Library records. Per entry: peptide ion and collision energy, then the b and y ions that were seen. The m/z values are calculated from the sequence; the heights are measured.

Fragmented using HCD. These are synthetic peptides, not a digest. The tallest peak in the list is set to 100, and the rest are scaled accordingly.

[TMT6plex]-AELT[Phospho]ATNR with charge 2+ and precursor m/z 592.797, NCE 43
175.119 100 y1
289.162 15 y2
301.207 40 b1
390.210 12 y3
430.250 90 b2
461.247 26 y4
543.334 32 b3
896.433 3 b6

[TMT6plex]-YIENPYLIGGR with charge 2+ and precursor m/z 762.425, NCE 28
175.119 28 y1
232.140 7 y2
289.162 33 y3
393.234 100 b1
402.246 18 y4
506.318 52 b2
515.330 9 y5
635.360 79 b3
678.393 4 y6
749.403 90 b4
775.446 65 y7
846.456 4 b5
889.489 66 y8
1009.519 27 b6
1018.532 49 y9
1122.603 36 b7
1131.616 61 y10
1235.687 20 b8
1292.709 4 b9
1349.730 11 b10

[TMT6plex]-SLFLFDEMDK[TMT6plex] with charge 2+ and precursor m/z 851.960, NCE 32
317.202 30 b1
376.276 100 y1
430.286 43 b2
491.303 16 y2
577.355 56 b3
622.343 20 y3
690.439 42 b4
751.386 55 y4
837.507 21 b5
866.413 29 y5
952.534 60 b6
1013.481 50 y6
1081.577 19 b7
1126.565 36 y7
1212.617 8 b8
1273.634 29 y8
1327.644 52 b9
1386.718 16 y9